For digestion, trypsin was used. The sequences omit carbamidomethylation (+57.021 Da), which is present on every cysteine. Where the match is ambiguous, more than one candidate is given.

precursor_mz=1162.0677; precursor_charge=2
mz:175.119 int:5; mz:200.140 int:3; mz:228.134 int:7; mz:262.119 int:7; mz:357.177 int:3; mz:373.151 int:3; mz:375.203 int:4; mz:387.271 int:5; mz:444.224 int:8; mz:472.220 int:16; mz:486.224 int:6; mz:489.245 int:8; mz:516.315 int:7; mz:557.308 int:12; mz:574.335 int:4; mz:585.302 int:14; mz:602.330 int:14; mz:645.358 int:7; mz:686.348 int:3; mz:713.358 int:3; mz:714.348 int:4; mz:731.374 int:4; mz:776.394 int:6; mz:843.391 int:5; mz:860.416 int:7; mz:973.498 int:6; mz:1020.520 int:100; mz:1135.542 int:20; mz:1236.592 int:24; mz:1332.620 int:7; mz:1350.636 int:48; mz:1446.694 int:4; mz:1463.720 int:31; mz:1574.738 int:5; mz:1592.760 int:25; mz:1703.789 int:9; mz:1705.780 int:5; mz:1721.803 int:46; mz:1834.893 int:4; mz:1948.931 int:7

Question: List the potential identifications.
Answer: AGVFNIEELNTDPFMEELVR (prob. 99%)

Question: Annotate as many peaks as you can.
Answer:
* 175.119 = y1+
* 387.271 = y3+
* 516.315 = y4+
* 645.358 = y5+
* 776.394 = y6+
* 1020.520 = y8+
* 1135.542 = y9+
* 1236.592 = y10+
* 1350.636 = y11+
* 1463.720 = y12+
* 1592.760 = y13+
* 1721.803 = y14+
* 1834.893 = y15+
* 1948.931 = y16+
* 228.134 = b3+
* 375.203 = b4+
* 489.245 = b5+
* 602.330 = b6+
* 731.374 = b7+
* 860.416 = b8+
* 973.498 = b9+
* 1332.620 = y11-H2O+
* 1446.694 = y12-NH3+
* 1703.789 = y14-H2O+
* 472.220 = b5-NH3+
* 585.302 = b6-NH3+
* 713.358 = b7-H2O+
* 714.348 = b7-NH3+
* 843.391 = b8-NH3+
* 200.140 = a3+
* 574.335 = a6+
* 262.119 = internal FN
* 357.177 = internal NIE

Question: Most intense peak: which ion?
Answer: That peak, m/z 1020.520, is y8+: the last 8 residues (PFMEELVR), charge 1+.

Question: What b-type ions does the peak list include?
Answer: b3, b4, b5, b6, b7, b8 and b9.